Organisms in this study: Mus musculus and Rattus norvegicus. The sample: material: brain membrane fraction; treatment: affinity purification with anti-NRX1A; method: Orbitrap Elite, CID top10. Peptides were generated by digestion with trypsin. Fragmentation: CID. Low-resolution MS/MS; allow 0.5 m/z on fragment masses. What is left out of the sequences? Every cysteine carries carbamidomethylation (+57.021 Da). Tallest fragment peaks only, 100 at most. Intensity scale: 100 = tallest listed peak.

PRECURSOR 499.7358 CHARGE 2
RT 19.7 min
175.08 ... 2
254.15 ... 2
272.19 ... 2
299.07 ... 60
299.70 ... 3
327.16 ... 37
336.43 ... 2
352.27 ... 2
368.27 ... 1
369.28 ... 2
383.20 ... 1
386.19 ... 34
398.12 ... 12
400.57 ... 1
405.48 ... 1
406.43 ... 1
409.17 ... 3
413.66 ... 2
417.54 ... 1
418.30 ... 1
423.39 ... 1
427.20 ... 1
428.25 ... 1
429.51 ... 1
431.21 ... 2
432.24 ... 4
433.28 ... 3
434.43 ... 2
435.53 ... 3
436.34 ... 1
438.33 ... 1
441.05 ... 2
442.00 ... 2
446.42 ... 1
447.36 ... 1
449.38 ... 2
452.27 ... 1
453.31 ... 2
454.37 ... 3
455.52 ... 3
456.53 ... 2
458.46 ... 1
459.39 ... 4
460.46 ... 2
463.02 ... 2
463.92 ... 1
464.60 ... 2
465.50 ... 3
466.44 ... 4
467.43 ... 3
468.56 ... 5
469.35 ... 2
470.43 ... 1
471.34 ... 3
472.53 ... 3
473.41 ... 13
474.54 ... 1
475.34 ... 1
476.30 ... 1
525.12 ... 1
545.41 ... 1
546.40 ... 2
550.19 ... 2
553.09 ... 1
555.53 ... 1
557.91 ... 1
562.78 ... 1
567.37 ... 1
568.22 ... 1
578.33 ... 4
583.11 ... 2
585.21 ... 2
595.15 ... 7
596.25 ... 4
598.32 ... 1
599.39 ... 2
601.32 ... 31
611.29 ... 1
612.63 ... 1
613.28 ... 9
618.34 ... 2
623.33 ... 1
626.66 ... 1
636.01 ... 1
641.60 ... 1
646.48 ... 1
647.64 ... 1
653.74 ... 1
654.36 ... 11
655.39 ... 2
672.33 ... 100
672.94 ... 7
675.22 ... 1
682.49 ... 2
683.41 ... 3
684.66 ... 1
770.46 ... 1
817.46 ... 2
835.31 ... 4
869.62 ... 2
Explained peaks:
175.08  y1 +R
386.19  y3 +PN
601.32  y5 +TN
672.33  y6 +A
835.31  y7 +Y
327.16  b2 +YY
398.12  b3 +A
613.28  b5 +TN
272.19  y2-NH3
654.36  y6-H2O
595.15  b5-H2O
299.07  a2
655.39  y6-H2O M+1
Candidates, best first:
1. YYATNPNR - very strong
Chemical formula: C44H63N13O14
Calculated mass: 997.4617 Da
Backbone bonds with an ion: 5 of 7
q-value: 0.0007
Observed mass: 997.457 Da
Stretches of unproven order: T4-N5, P6-N7